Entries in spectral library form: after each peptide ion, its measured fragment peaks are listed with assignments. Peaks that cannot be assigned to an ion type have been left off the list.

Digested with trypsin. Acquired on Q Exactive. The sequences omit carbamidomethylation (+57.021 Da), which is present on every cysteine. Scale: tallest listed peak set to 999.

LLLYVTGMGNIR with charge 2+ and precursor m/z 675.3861
* 136.076=999 = imm Y
* 175.120=123 = y1
* 199.181=306 = a2
* 227.176=294 = b2
* 647.326=107 = y6
* 748.379=358 = y7
* 847.451=290 = y8
* 1010.516=233 = y9
* 1123.584=182 = y10
Chance of being right: 99%